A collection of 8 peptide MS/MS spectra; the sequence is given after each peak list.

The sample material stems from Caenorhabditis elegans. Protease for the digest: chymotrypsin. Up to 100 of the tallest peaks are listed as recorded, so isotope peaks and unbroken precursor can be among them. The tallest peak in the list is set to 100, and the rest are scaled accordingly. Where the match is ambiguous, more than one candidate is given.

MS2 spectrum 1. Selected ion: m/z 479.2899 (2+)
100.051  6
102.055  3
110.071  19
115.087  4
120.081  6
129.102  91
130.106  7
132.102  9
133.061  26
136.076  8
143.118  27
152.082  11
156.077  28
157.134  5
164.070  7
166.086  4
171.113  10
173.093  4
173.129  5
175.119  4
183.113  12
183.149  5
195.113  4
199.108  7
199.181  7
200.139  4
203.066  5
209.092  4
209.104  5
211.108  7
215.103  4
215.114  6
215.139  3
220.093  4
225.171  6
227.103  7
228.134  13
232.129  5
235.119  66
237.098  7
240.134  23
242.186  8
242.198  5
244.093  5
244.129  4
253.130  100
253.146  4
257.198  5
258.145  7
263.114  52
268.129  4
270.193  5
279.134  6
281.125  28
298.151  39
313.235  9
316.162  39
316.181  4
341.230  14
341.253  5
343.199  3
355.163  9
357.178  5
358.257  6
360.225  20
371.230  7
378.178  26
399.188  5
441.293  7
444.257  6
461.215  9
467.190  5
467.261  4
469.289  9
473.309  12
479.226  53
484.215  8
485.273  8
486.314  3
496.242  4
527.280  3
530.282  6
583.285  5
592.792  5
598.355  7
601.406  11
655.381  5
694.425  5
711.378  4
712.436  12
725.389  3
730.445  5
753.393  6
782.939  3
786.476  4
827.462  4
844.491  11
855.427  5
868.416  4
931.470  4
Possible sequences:
- LNEKIKVN [fairly confident]
Molecular formula: C42H76N12O13
Calculated monoisotopic mass: 956.5655 Da
Protein match: Large ribosomal subunit protein eL22 (rpl-22, P52819)
Precursor neutral mass: 956.565 Da
Specificity: one end was not made by the enzyme
Order not fixed by the main ion series: none
Peak assignments: 102.055 -> immonium E | 133.061 -> y1 | 200.139 -> a2 | 211.108 -> b2-NH3 | 215.103 -> y2-NH3 | 228.134 -> b2 | 232.129 -> y2 | 343.199 -> y3-NH3 | 357.178 -> b3 | 360.225 -> y3 | 467.261 -> b4-H2O | 473.309 -> y4 | 485.273 -> b4 | 598.355 -> b5 | 601.406 -> y5 | 712.436 -> y6-H2O | 730.445 -> y6 | 827.462 -> y7-NH3 | 844.491 -> y7

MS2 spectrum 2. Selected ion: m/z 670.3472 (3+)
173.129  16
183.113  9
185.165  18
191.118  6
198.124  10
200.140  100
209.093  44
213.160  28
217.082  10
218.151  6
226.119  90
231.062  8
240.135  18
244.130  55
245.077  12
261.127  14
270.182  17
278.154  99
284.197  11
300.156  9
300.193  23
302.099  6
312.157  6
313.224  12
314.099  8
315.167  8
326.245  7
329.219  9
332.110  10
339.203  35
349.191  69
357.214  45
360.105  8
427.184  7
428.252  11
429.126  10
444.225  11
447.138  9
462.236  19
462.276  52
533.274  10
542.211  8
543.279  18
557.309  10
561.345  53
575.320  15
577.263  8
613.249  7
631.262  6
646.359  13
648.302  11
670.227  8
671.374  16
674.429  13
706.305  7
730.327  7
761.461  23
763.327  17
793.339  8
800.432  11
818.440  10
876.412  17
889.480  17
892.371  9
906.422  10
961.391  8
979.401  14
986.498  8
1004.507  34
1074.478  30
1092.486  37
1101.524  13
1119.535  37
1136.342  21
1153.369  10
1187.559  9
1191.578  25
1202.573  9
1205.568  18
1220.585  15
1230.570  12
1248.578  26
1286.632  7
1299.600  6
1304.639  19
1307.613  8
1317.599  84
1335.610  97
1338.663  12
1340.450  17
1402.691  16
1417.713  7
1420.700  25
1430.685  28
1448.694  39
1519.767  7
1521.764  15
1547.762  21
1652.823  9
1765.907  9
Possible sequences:
- DKLGEKFADDESIVIAKM [confident]
Molecular formula: C88H145N21O30S
Calculated monoisotopic mass: 2008.0187 Da
Protein match: Protein disulfide-isomerase 2 (pdi-2, Q17770)
Precursor neutral mass: 2008.020 Da
Specificity: one end was not made by the enzyme
Order not fixed by the main ion series: D1-K2, G4-E5, K17-M18
Peak assignments: 185.165 -> internal IV-CO | 200.140 -> internal AK | 213.160 -> internal IV | 217.082 -> internal ES | 226.119 -> b2-H2O | 231.062 -> internal DD | 244.130 -> b2 | 245.077 -> internal DE | 261.127 -> y2-NH3 | 278.154 -> y2 | 284.197 -> internal VIA | 300.156 -> internal LGE | 300.193 -> internal SIV | 302.099 -> internal ADD | 313.224 -> internal IAK | 314.099 -> internal DES-H2O | 315.167 -> internal GEK | 326.245 -> internal IVI | 329.219 -> a3 | 332.110 -> internal DES | 339.203 -> b3-H2O | 349.191 -> y3 | 357.214 -> b3 | 360.105 -> internal DDE | 428.252 -> internal KLGE | 447.138 -> internal DDES | 462.236 -> internal GEKF | 462.276 -> y4 | 543.279 -> b5 | 561.345 -> y5 | 674.429 -> y6 | 761.461 -> y7 | 800.432 -> b7-H2O | 818.440 -> b7 | 889.480 -> b8 | 986.498 -> b9-H2O | 1004.507 -> b9 | 1101.524 -> b10-H2O | 1119.535 -> b10 | 1220.585 -> a11 | 1230.570 -> b11-H2O | 1248.578 -> b11 | 1307.613 -> a12 | 1317.599 -> b12-H2O | 1335.610 -> b12 | 1338.663 -> y12 | 1420.700 -> a13 | 1430.685 -> b13-H2O | 1448.694 -> b13 | 1519.767 -> a14 | 1547.762 -> b14 | 1652.823 -> y15 | 1765.907 -> y16

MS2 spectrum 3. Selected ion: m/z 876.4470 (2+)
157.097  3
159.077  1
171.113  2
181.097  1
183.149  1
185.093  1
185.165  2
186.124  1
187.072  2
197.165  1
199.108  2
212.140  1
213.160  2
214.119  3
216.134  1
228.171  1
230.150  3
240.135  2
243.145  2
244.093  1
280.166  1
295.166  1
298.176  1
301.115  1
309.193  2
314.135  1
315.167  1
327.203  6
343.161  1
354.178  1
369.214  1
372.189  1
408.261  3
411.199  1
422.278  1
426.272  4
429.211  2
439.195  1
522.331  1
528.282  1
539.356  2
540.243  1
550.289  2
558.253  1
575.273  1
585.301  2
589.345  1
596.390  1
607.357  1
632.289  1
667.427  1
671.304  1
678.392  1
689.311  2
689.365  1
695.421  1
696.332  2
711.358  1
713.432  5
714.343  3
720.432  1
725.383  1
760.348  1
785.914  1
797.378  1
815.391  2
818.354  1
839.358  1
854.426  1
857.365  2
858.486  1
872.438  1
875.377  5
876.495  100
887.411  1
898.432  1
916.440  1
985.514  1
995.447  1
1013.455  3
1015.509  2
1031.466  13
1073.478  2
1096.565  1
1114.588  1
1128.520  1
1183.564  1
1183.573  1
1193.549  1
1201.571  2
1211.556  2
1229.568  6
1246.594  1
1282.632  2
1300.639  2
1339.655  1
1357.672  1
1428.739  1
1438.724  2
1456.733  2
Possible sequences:
- GVGEGGKETTDPTKVLY via the M+1 peak [confident]
Molecular formula: C76H123N19O28
Calculated monoisotopic mass: 1749.8785 Da
Protein match: Malate dehydrogenase (CELE_VF13D12L.3, G5EDW8)
Precursor neutral mass: 1750.879 Da (M+1 peak)
Order not fixed by the main ion series: G1-V2, G5-K7, L16-Y17
Peak assignments: 157.097 -> b2 | 186.124 -> a3 | 214.119 -> b3 | 243.145 -> internal GGK | 244.093 -> internal GEG | 295.166 -> y2 | 301.115 -> internal GEGG | 309.193 -> internal PTK-H2O | 314.135 -> internal TDP | 315.167 -> a4 | 327.203 -> internal PTK | 343.161 -> b4 | 372.189 -> internal EGGK | 426.272 -> internal PTKV | 439.195 -> b6-H2O | 522.331 -> y4 | 539.356 -> internal PTKVL | 585.301 -> b7 | 696.332 -> b8-H2O | 714.343 -> b8 | 720.432 -> y6 | 797.378 -> b9-H2O | 815.391 -> b9 | 898.432 -> b10-H2O | 916.440 -> b10 | 1013.455 -> b11-H2O | 1031.466 -> b11 | 1128.520 -> b12 | 1201.571 -> a13 | 1211.556 -> b13-H2O | 1229.568 -> b13 | 1339.655 -> b14-H2O | 1357.672 -> b14 | 1428.739 -> a15 | 1438.724 -> b15-H2O | 1456.733 -> b15

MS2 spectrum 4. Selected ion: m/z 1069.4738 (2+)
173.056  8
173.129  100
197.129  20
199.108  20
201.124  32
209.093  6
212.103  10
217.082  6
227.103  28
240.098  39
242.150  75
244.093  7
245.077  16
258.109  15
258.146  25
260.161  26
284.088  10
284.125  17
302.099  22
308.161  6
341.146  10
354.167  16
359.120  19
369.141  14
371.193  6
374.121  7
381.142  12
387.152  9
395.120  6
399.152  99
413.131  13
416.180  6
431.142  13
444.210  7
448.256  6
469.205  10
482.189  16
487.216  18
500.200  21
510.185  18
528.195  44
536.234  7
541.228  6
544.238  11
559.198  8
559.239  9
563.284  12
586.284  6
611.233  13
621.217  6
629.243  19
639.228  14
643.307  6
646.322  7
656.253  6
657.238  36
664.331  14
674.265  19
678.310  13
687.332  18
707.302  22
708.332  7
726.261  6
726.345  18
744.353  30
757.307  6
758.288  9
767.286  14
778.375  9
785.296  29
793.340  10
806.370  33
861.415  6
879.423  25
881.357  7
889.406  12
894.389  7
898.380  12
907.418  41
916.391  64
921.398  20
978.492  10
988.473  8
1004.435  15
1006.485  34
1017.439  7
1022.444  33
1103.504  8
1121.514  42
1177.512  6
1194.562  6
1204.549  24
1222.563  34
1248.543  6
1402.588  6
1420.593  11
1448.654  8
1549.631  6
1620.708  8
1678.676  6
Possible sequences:
- TVGADDKGYVDTPEGDEEQL [confident]
Molecular formula: C89H136N22O39
Calculated monoisotopic mass: 2136.9335 Da
Protein match: Cathepsin L-like (cpl-1, O45734)
Precursor neutral mass: 2136.933 Da
Specificity: one end was not made by the enzyme
Order not fixed by the main ion series: T1-V2, A4-D5, P13-E14, G15-D16, Q19-L20
Peak assignments: 173.129 -> a2 | 201.124 -> b2 | 242.150 -> y2-H2O | 244.093 -> internal GAD | 258.146 -> b3 | 260.161 -> y2 | 284.125 -> internal PEG | 302.099 -> internal ADD | 359.120 -> internal GADD | 369.141 -> internal EEQ-H2O | 371.193 -> y3-H2O | 374.121 -> internal DEE | 387.152 -> internal EEQ | 399.152 -> internal PEGD | 416.180 -> internal DDKG | 431.142 -> internal EGDE | 444.210 -> b5 | 448.256 -> internal KGYV | 528.195 -> internal PEGDE | 541.228 -> b6-H2O | 559.239 -> b6 | 657.238 -> internal PEGDEE | 687.332 -> b7 | 726.345 -> b8-H2O | 744.353 -> b8 | 879.423 -> a9 | 889.406 -> b9-H2O | 898.380 -> y8-H2O | 907.418 -> b9 | 916.391 -> y8 | 978.492 -> a10 | 988.473 -> b10-H2O | 1006.485 -> b10 | 1017.439 -> y9 | 1103.504 -> b11-H2O | 1121.514 -> b11 | 1194.562 -> a12 | 1204.549 -> b12-H2O | 1222.563 -> b12 | 1448.654 -> b14 | 1620.708 -> b16

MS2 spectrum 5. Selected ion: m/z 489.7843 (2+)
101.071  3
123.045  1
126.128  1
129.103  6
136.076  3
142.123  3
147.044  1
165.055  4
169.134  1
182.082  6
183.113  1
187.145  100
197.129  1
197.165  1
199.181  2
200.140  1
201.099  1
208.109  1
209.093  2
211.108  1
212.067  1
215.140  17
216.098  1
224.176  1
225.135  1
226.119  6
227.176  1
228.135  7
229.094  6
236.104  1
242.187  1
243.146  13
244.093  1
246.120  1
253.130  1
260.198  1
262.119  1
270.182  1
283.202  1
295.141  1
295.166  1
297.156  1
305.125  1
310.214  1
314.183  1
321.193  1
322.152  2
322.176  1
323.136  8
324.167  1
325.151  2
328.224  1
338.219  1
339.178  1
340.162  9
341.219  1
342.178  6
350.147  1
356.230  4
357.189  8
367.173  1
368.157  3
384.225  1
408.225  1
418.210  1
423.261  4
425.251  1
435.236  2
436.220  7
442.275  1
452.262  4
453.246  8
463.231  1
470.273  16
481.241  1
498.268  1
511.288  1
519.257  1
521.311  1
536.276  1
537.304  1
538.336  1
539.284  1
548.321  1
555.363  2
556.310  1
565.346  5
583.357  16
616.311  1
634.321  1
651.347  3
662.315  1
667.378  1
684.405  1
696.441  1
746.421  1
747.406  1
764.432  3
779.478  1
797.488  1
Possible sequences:
- TIINNKIY [confident]
Molecular formula: C45H75N11O13
Calculated monoisotopic mass: 977.5546 Da
Protein match: Large ribosomal subunit protein uL3 (rpl-3, P50880)
Precursor neutral mass: 977.554 Da
Specificity: one end was not made by the enzyme
Order not fixed by the main ion series: T1-I2
Peak assignments: 136.076 -> immonium Y | 182.082 -> y1 | 187.145 -> a2 | 197.129 -> b2-H2O | 199.181 -> internal II-CO | 200.140 -> internal IN-CO | 201.099 -> internal NN-CO | 215.140 -> b2 | 227.176 -> internal II | 228.135 -> internal IN | 229.094 -> internal NN | 242.187 -> internal KI | 243.146 -> internal NK | 295.166 -> y2 | 310.214 -> b3-H2O | 328.224 -> b3 | 341.219 -> internal IIN | 342.178 -> internal INN | 356.230 -> internal NKI | 357.189 -> internal NNK | 423.261 -> y3 | 470.273 -> internal INNK | 537.304 -> y4 | 539.284 -> b5-NH3 | 556.310 -> b5 | 634.321 -> y5-NH3 | 651.347 -> y5 | 667.378 -> b6-NH3 | 684.405 -> b6 | 747.406 -> y6-NH3 | 764.432 -> y6 | 779.478 -> b7-H2O | 797.488 -> b7

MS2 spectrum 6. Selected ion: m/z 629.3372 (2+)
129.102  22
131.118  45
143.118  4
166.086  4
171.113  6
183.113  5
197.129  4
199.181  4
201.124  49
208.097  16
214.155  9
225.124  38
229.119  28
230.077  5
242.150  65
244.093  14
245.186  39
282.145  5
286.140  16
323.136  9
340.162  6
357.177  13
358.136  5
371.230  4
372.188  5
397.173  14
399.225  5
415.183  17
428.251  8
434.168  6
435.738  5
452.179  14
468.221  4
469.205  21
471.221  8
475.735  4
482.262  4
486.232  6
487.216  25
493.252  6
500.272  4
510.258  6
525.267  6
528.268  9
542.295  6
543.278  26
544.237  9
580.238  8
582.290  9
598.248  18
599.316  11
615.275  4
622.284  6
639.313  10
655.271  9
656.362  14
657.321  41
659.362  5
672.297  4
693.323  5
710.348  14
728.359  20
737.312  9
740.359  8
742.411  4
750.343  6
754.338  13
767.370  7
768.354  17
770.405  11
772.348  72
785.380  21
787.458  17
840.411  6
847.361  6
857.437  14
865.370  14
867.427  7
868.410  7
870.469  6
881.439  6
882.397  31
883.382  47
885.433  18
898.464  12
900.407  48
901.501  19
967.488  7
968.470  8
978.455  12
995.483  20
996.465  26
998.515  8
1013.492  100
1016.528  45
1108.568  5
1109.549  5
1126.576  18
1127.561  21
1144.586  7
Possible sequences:
- IQDNKEGLDLL [confident]
Molecular formula: C54H92N14O20
Calculated monoisotopic mass: 1256.6612 Da
Protein match: Enolase (enol-1, Q27527)
Precursor neutral mass: 1256.660 Da
Specificity: one end was not made by the enzyme
Order not fixed by the main ion series: none
Peak assignments: 214.155 -> a2 | 225.124 -> b2-NH3 | 242.150 -> b2 | 245.186 -> y2 | 286.140 -> internal GLD | 357.177 -> b3 | 358.136 -> internal QDN | 372.188 -> internal NKE | 399.225 -> internal GLDL | 415.183 -> internal EGLD | 428.251 -> internal KEGL | 471.221 -> b4 | 486.232 -> internal QDNK | 487.216 -> internal DNKE | 582.290 -> b5-NH3 | 599.316 -> b5 | 659.362 -> y6 | 710.348 -> b6-H2O | 728.359 -> b6 | 767.370 -> b7-H2O | 768.354 -> b7-NH3 | 785.380 -> b7 | 787.458 -> y7 | 870.469 -> a8 | 881.439 -> b8-NH3 | 898.464 -> b8 | 901.501 -> y8 | 995.483 -> b9-H2O | 996.465 -> b9-NH3 | 998.515 -> y9-H2O | 1013.492 -> b9 | 1016.528 -> y9 | 1108.568 -> b10-H2O | 1109.549 -> b10-NH3 | 1126.576 -> b10 | 1127.561 -> y10-NH3 | 1144.586 -> y10

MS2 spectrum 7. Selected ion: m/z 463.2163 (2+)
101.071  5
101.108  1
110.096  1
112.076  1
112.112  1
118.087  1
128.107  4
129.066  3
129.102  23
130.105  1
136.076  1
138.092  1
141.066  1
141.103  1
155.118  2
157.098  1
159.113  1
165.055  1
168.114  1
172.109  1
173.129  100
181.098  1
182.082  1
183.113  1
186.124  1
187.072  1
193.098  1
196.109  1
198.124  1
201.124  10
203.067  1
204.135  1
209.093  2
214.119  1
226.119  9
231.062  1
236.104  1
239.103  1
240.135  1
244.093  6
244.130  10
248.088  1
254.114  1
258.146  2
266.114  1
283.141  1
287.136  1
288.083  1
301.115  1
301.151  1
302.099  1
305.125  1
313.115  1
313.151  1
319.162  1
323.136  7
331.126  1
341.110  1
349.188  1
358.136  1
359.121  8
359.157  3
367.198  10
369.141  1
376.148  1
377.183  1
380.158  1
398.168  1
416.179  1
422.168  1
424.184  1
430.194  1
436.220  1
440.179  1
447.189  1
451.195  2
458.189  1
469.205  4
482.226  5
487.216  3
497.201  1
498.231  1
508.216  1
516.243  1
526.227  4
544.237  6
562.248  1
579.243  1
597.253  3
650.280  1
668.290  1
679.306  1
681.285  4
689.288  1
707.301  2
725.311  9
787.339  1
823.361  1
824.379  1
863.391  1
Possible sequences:
- TVGADDKGY [confident]
Molecular formula: C39H60N10O16
Calculated monoisotopic mass: 924.4189 Da
Protein match: Cathepsin L-like (cpl-1, O45734)
Precursor neutral mass: 924.418 Da
Specificity: one end was not made by the enzyme
Order not fixed by the main ion series: none
Peak assignments: 101.071 -> internal GA-CO | 101.108 -> immonium K | 129.066 -> internal GA | 129.102 -> internal VG-CO | 130.105 -> internal VG-CO isotope | 136.076 -> immonium Y | 157.098 -> internal VG | 173.129 -> a2 | 182.082 -> y1 | 183.113 -> b2-H2O | 186.124 -> internal KG | 187.072 -> internal AD | 201.124 -> b2 | 203.067 -> internal DD-CO | 231.062 -> internal DD | 239.103 -> y2 | 240.135 -> b3-H2O | 244.093 -> internal GAD | 244.130 -> internal DK | 258.146 -> b3 | 301.151 -> internal DKG | 302.099 -> internal ADD | 349.188 -> y3-H2O | 359.121 -> internal GADD | 359.157 -> internal DDK | 367.198 -> y3 | 416.179 -> internal DDKG | 430.194 -> internal ADDK | 482.226 -> y4 | 579.243 -> y5-H2O | 597.253 -> y5 | 650.280 -> y6-H2O | 668.290 -> y6 | 707.301 -> y7-H2O | 725.311 -> y7 | 824.379 -> y8

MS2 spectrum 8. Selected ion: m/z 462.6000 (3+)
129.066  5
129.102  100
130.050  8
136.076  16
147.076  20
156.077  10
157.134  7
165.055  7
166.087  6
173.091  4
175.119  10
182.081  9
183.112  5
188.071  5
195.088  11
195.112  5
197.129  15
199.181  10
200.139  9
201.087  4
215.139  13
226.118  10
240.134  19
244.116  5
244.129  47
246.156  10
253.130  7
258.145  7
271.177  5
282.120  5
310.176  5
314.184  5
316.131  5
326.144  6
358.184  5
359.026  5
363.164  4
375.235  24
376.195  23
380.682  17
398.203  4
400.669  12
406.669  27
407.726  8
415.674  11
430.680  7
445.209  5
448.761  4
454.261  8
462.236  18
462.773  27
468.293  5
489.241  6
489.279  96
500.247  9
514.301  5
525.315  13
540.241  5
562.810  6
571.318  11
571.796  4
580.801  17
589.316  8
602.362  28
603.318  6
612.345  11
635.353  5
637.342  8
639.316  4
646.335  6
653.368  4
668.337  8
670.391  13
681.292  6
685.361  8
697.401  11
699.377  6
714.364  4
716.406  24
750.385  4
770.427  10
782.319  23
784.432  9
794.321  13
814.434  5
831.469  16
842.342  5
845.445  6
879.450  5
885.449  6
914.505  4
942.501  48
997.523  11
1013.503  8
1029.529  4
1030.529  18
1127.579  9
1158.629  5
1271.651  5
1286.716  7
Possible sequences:
- VKKNAENINSRL [confident]
Molecular formula: C58H104N20O19
Calculated monoisotopic mass: 1384.7787 Da
Protein match: Large ribosomal subunit protein eL30 (rpl-30, Q9XWS4)
Precursor neutral mass: 1384.778 Da
Specificity: one end was not made by the enzyme
Order not fixed by the main ion series: N4-A5, S10-L12
Peak assignments: 271.177 -> b5(2+) | 314.184 -> internal KNA | 358.184 -> internal NSR | 375.235 -> y3 | 489.279 -> y4 | 602.362 -> y5 | 635.353 -> y11-NH3(2+) | 653.368 -> b6-NH3 | 670.391 -> b6 | 699.377 -> y6-NH3 | 716.406 -> y6 | 784.432 -> b7 | 845.445 -> y7 | 1013.503 -> y9-NH3 | 1030.529 -> y9 | 1158.629 -> y10 | 1286.716 -> y11